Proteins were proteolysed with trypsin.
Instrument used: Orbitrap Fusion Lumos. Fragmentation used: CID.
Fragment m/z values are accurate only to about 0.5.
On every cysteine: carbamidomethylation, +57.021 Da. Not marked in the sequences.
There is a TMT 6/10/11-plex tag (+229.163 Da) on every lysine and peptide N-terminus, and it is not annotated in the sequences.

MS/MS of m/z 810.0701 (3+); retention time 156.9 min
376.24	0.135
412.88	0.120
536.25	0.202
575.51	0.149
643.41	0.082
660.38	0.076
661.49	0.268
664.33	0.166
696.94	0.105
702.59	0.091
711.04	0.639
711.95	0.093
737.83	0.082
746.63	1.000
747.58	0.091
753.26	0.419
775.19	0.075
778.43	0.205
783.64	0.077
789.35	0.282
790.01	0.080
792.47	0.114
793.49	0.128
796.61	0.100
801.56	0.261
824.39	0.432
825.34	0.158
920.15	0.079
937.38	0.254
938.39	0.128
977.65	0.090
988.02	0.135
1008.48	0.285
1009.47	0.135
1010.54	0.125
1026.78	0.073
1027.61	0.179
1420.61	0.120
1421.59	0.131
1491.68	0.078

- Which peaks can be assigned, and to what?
  y1 at 376.24, y4++ at 412.88, y2 at 536.25, b8++ at 575.51, b4 at 660.38, b10++ at 661.49, y3 at 664.33, y10++ at 696.94, b11++ at 711.04, b12-H2O++ or b12-NH3++ at 737.83, b12++ at 746.63, y4 at 824.39, y4 iso1 at 825.34, y5 at 937.38, y5 iso1 at 938.39, y6 at 1008.48, y6 iso1 at 1009.47, b11 at 1420.61, b11 iso1 at 1421.59, b12 at 1491.68

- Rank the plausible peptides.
  ETSICTDLDGVALCQCK
Certainty: 0.99
Other candidates: n/a

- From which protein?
  Protein HEG homolog 1 (Heg1, E9Q7X6), residues 1143 to 1159.

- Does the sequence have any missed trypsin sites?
  None.

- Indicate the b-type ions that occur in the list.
  b4, b8, b10, b11 and b12.

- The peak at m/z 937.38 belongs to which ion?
  The peak at m/z 937.38 is y5: the last 5 residues (LCQCK), charge 1+.